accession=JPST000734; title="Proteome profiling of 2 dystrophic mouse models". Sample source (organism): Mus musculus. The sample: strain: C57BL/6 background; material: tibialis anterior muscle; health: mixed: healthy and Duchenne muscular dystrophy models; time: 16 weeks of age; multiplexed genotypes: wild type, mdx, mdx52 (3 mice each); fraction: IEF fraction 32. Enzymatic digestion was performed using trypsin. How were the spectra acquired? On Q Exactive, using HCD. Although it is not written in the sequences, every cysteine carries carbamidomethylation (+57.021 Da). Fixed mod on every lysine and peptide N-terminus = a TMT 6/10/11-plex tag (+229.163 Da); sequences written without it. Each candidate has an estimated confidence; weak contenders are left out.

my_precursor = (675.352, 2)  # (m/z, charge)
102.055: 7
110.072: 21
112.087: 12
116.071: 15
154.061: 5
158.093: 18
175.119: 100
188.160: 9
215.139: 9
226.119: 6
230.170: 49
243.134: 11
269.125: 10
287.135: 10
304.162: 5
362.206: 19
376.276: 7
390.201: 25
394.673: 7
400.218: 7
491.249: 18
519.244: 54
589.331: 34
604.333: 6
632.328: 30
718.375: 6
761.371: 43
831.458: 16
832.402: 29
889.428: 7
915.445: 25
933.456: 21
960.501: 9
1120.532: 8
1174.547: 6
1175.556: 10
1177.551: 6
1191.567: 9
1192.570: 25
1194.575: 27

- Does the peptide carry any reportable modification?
  No modification to report.

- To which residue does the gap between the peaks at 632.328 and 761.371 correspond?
  The spacing comes out at 129.043. That corresponds to glutamate (E), residue mass 129.043.

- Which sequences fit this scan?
  CEIEATLER (99%)

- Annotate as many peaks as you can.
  {"175.119": "y1+", "519.244": "b2+", "230.170": "whole tag", "761.371": "b4+", "589.331": "y5+", "632.328": "b3+", "832.402": "b5+", "390.201": "b1+", "915.445": "b6-H2O+", "933.456": "b6+", "362.206": "a1+", "491.249": "a2+", "158.093": "y1-NH3+", "831.458": "y7+", "112.087": "immonium R-NH3", "243.134": "int(EI)", "287.135": "y2-NH3+", "215.139": "int(TL)", "960.501": "y8+", "102.055": "immonium E", "400.218": "y3-NH3+", "604.333": "a3+", "718.375": "y6+", "304.162": "y2+"}

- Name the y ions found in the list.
  y1, y2, y5, y6, y7 and y8.

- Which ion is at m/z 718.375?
  For m/z 718.375, the assignment is y6+: the last 6 residues (EATLER), charge 1+.